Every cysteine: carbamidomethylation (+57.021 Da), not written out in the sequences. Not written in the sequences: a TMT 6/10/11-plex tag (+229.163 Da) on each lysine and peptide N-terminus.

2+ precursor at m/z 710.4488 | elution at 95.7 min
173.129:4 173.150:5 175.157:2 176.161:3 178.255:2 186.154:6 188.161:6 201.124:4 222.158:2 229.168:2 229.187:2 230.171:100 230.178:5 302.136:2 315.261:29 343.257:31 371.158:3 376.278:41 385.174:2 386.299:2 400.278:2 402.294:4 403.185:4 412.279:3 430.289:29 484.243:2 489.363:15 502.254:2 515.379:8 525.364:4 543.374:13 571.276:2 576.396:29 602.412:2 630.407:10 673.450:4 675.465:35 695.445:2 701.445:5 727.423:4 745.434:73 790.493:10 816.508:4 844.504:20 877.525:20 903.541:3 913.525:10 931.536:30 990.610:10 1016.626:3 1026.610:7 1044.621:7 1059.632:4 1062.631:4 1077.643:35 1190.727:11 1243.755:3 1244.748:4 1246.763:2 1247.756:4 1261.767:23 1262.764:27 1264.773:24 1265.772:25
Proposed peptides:
* ISLSDVSIK: secure, 99%
Monoisotopic mass: 1418.8750 Da | Error: +5.6 ppm | Explained intensity: 77% | Species: Desulfitobacterium hafniense | Observed mass: 1418.883 Da
Assignments: 230.171 [whole tag], 745.434 [b5], 376.278 [y1], 1077.643 [y8], 675.465 [y4], 343.257 [b1], 931.536 [b7], 430.289 [b2], 315.261 [a1], 576.396 [y3], 844.504 [b6], 877.525 [y6], 489.363 [y2], 543.374 [b3], 630.407 [b4], 990.610 [y7], 790.493 [y5], 913.525 [b7-H2O], 515.379 [a3], 1044.621 [b8], 1026.610 [b8-H2O], 701.445 [parent-H2O^2], 402.294 [a2], 403.185 [int(SLSD)], 816.508 [a6], 201.124 [int(SL)], 1059.632 [y8-H2O], 727.423 [b5-H2O], 173.129 [int(SL-CO)], 525.364 [b3-H2O], 903.541 [a7], 1016.626 [a8], 412.279 [b2-H2O], 602.412 [a4], 302.136 [int(SDV)]

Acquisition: The sample was prepared from Desulfitobacterium hafniense DCB-2. Conditions of this sample: strain: DCB-2; material: cells; extract: OFF-Gel peptide fraction; fraction: 07. Proteolytic enzyme: trypsin. Peptides were fragmented with HCD and the spectra were recorded on Orbitrap Fusion Lumos.